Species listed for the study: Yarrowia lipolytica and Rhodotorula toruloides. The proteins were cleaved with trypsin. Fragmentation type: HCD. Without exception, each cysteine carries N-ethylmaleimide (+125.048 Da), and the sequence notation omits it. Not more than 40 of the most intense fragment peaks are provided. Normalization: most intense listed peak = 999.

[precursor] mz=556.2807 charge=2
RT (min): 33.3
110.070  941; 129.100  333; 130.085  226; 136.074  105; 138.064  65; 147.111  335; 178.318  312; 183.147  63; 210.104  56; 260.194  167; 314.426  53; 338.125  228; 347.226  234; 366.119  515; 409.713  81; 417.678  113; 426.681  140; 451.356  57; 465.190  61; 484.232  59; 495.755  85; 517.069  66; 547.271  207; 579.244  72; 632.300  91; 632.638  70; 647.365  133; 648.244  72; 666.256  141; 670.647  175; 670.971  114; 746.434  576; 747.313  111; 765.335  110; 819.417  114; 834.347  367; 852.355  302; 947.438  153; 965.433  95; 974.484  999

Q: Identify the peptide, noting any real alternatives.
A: HCVNSVSIK (0.99)

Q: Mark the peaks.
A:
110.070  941 H immonium; 129.100  333 y(1)-H2O; 130.085  226 y(1)-NH3; 136.074  105 ?; 138.064  65 ?; 147.111  335 y(1); 178.318  312 ?; 183.147  63 ?; 210.104  56 ?; 260.194  167 y(2); 314.426  53 ?; 338.125  228 a(2); 347.226  234 y(3); 366.119  515 b(2); 409.713  81 ?; 417.678  113 b(7)-H2O²⁺; 426.681  140 b(7)²⁺; 451.356  57 ?; 465.190  61 b(3); 484.232  59 ?; 495.755  85 ?; 517.069  66 ?; 547.271  207 prec-H2O²⁺; 579.244  72 ?; 632.300  91 ?; 632.638  70 ?; 647.365  133 y(6); 648.244  72 b(5)-H2O; 666.256  141 b(5); 670.647  175 ?; 670.971  114 ?; 746.434  576 y(7); 747.313  111 b(6)-H2O; 765.335  110 b(6); 819.417  114 ?; 834.347  367 b(7)-H2O; 852.355  302 b(7); 947.438  153 b(8)-H2O; 965.433  95 b(8); 974.484  999 y(8)